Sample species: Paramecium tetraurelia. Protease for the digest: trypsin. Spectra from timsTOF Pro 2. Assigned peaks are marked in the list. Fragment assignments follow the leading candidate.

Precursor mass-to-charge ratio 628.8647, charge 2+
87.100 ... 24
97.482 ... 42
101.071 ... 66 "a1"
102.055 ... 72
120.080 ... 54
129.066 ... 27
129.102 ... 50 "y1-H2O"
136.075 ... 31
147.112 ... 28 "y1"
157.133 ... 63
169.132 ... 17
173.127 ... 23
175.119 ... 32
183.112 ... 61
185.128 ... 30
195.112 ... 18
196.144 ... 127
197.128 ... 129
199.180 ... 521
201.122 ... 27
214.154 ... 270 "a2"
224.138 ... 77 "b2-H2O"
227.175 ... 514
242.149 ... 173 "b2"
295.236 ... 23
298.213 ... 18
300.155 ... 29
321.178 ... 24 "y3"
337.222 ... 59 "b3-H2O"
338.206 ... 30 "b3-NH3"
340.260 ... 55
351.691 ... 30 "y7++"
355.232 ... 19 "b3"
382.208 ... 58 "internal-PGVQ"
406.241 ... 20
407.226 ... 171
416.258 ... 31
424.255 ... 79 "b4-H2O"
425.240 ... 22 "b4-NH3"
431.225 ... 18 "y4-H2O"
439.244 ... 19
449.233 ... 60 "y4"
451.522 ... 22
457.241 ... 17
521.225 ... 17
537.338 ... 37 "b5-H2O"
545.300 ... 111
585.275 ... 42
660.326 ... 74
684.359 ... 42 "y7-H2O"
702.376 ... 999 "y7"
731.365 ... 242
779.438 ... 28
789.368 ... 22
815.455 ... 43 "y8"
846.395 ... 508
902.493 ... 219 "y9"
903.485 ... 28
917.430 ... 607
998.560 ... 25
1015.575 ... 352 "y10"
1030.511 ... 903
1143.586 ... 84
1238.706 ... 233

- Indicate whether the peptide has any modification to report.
  No, there is none to report.

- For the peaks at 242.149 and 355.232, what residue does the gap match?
  That is a gap of 113.083, so it matches leucine or isoleucine (L/I) (residue mass 113.084).

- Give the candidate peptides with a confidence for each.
  QILSLPGVQSSK (99%)
Likely co-fragmented peptide: ILLADADELQR/2 at m/z 628.85, with y1 at 175.119; b2 at 227.175; b3 at 340.260; y3 at 416.258; y4 at 545.300; y5 at 660.326; y6 at 731.365; y7 at 846.395; y8 at 917.430; y9 at 1030.511